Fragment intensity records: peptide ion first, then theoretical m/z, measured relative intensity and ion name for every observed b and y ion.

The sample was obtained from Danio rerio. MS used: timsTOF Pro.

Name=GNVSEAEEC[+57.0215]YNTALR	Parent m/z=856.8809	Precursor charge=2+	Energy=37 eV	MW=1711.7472
mass	I(rel)	label
359.24	100	y3
897.42	91	y7
271.14	82	b3
737.39	77	y6
1355.59	67	y11
487.21	64	b5
574.33	55	y5
558.25	48	b6
687.29	48	b7
288.20	41	y2
358.17	36	b4
976.37	35	b9
1226.55	33	y10
1541.69	30	y13
460.29	29	y4
816.34	27	b8
1442.62	15	y12
1026.47	14	y8
1155.51	14	y9

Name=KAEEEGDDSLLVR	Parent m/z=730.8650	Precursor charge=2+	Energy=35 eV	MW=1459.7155
mass	I(rel)	label
329.18	100	b3
587.39	93	y5
587.27	82	b5
387.27	72	y3
874.46	69	y8
458.22	66	b4
500.36	66	y4
817.44	61	y7
702.41	56	y6
874.34	56	b8
759.32	52	b7
1132.55	51	y10
1261.59	49	y11
1074.46	39	b10
644.29	33	b6
1286.61	33	b12
1332.63	21	y12
1003.51	18	y9
1187.54	15	b11

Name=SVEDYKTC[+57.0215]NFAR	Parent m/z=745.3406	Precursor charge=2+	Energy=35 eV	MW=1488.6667
mass	I(rel)	label
667.30	100	y5
431.18	78	b4
768.35	67	y6
594.24	58	b5
507.27	50	y4
896.44	49	y7
823.38	46	b7
1059.50	34	y8
983.41	31	b8
316.15	26	b3
1174.53	24	y9
1303.57	23	y10
393.22	14	y3
722.34	9	b6

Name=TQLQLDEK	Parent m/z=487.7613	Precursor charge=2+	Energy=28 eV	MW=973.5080
mass	I(rel)	label
745.41	100	y6
391.18	83	y3
504.27	65	y4
632.33	39	y5
276.16	35	y2
230.11	28	b2
343.20	28	b3
873.47	14	y7
699.37	7	b6

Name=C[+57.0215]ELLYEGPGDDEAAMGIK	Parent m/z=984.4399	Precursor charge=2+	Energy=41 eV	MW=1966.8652
mass	I(rel)	label
403.16	100	b3
679.31	27	b5
808.35	26	b6
317.22	22	y3
1160.53	19	y12
516.25	13	b4
1289.57	13	y13
1103.50	13	y11
719.38	9	y7
834.40	9	y8
290.08	8	b2
1006.45	7	y10
1678.80	6	y16
590.33	6	y6
1019.45	5	b9
1452.63	5	y14
1565.72	5	y15
1651.66	5	b15
519.30	5	y5
865.38	3	b7
448.26	2	y4
949.43	2	y9

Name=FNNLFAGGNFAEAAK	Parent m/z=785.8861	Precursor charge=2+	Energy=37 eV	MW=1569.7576
mass	I(rel)	label
376.16	100	b3
935.44	85	b9
1082.51	84	b10
289.19	72	y3
489.27	66	y5
418.23	65	y4
864.42	53	y9
262.12	52	b2
935.46	52	y10
1082.53	46	y11
750.38	41	y7
636.31	36	b5
489.25	35	b4
636.34	27	y6
807.40	12	y8